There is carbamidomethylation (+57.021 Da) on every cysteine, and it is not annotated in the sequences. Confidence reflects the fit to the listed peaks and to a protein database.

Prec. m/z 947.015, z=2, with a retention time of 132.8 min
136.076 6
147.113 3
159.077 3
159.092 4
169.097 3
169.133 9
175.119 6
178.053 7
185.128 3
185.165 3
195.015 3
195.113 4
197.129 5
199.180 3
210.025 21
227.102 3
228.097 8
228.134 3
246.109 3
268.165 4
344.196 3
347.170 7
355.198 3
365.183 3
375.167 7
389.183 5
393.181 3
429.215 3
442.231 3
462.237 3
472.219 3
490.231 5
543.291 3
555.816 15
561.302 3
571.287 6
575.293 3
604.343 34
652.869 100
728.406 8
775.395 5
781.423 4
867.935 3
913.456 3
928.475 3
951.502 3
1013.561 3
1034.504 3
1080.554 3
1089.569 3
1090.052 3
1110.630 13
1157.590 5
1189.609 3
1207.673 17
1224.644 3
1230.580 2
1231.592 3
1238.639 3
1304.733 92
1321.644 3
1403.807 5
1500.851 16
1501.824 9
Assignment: ASSFPVPPPGAQGVAELLR
Assignment confidence: 0.99
Modified residues: none; Chemical formula: C86H137N23O25; Theoretical neutral mass: 1892.0156 Da; Matched intensity: 69%; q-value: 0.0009; Protein: Malonyl-CoA-acyl carrier protein transacylase, mitochondrial (MCAT, Q8IVS2); Neutral mass: 1892.015 Da; Cleavage: one end was not made by the enzyme
Ions assigned:
136.076 6 n/a
147.113 3 n/a
159.077 3 b2
159.092 4 n/a
169.097 3 n/a
169.133 9 int. PV-CO
175.119 6 y1
178.053 7 n/a
185.128 3 n/a
185.165 3 n/a
195.015 3 n/a
195.113 4 int. PP
197.129 5 int. PV
199.180 3 n/a
210.025 21 n/a
227.102 3 n/a
228.097 8 b3-H2O
228.134 3 int. GVA
246.109 3 b3
268.165 4 n/a
344.196 3 int. FPV
347.170 7 n/a
355.198 3 n/a
365.183 3 a4
375.167 7 b4-H2O
389.183 5 n/a
393.181 3 b4
429.215 3 n/a
442.231 3 n/a
462.237 3 a5
472.219 3 b5-H2O
490.231 5 b5
543.291 3 n/a
555.816 15 y11(2+)
561.302 3 n/a
571.287 6 b6-H2O
575.293 3 n/a
604.343 34 y12(2+)
652.869 100 y13(2+)
728.406 8 n/a
775.395 5 n/a
781.423 4 n/a
867.935 3 n/a
913.456 3 n/a
928.475 3 n/a
951.502 3 n/a
1013.561 3 y10
1034.504 3 n/a
1080.554 3 n/a
1089.569 3 n/a
1090.052 3 n/a
1110.630 13 y11
1157.590 5 n/a
1189.609 3 n/a
1207.673 17 y12
1224.644 3 n/a
1230.580 2 n/a
1231.592 3 n/a
1238.639 3 n/a
1304.733 92 y13
1321.644 3 n/a
1403.807 5 y14
1500.851 16 y15
1501.824 9 n/a

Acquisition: The study's record names Homo sapiens and Mus musculus. Protease: trypsin. Measurements were performed with Q Exactive as the instrument.